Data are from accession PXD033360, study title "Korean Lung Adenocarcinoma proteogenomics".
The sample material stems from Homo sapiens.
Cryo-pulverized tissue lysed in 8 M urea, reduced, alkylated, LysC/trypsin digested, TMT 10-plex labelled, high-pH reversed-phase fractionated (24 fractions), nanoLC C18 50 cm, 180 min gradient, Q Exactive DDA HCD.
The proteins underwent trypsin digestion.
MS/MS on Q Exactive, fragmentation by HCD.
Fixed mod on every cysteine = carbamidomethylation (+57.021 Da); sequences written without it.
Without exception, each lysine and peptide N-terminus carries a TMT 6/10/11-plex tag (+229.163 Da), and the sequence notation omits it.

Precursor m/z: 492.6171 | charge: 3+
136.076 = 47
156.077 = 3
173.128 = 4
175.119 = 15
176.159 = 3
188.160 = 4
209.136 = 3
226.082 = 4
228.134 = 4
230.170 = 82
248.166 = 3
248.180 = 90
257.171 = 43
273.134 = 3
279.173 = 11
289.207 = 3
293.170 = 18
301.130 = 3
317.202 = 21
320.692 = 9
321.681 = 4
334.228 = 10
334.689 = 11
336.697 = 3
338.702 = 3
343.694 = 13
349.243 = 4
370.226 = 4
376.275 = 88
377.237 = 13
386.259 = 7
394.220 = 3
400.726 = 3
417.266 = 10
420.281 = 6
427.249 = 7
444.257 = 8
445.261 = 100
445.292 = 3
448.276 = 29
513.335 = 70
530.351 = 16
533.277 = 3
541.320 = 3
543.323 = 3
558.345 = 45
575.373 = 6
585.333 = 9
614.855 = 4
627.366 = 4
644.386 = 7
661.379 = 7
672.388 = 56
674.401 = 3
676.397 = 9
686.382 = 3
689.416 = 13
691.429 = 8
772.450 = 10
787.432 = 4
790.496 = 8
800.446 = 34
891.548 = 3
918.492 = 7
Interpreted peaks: 376.275 = y1, 513.335 = y2, 257.171 = y2 2+, 676.397 = y3, 338.702 = y3 2+, 918.492 = y5, 317.202 = b1, 445.261 = b2, 558.345 = b3, 672.388 = b4, 800.446 = b5, 787.432 = y4-NH3, 394.220 = y4-NH3 2+, 427.249 = b2-H2O, 541.320 = b3-NH3, 289.207 = a1, 417.266 = a2, 530.351 = a3, 772.450 = a5, 228.134 = internal LN, 273.134 = internal YH-CO, 301.130 = internal YH, 136.076 = imm Y, 230.170 = cleaved tag
ID: SQLNQYHK (0.99)
Modified residues: only the fixed ones
Formula: C60[13C]8H108N16[15N]2O18
Calculated monoisotopic mass: 1474.8298 Da
Precursor mass error: -0.2 ppm
Intensity explained: 65%
Taxon: Homo sapiens
Neutral mass: 1474.829 Da